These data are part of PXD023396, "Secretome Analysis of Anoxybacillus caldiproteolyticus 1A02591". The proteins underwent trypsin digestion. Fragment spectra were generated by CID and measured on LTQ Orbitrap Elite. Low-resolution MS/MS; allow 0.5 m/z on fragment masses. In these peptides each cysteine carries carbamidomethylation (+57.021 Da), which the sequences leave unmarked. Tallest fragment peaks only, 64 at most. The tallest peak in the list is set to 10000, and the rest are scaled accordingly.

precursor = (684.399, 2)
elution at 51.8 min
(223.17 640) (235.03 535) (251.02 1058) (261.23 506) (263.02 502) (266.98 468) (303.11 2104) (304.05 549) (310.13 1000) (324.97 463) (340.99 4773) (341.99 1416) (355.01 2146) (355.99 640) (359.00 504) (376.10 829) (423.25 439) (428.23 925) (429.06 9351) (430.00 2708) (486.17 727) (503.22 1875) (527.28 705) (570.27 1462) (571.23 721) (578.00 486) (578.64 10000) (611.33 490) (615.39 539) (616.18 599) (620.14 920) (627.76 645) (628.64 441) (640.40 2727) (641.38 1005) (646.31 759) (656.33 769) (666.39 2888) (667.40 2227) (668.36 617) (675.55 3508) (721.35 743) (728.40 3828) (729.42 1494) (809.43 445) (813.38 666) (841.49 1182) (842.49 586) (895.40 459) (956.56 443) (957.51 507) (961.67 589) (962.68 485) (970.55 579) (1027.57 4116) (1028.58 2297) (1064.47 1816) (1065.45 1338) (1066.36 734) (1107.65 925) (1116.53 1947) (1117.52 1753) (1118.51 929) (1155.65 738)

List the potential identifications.
LVKGELPQLENK
ID confidence: 0.99
Also possible: none found

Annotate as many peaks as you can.
578.64 = y10(2+), 1027.57 = y9, 728.40 = y6, 675.55 = prec-H2O(2+), 640.40 = b6, 1028.58 = y9 isotope, 503.22 = y4, 729.42 = y6 isotope, 841.49 = y7, 641.38 = b6 isotope, 1107.65 = b10, 1155.65 = y10, 527.28 = b5, 961.67 = b9-NH3, 842.49 = y7 isotope, 970.55 = y8, 261.23 = y2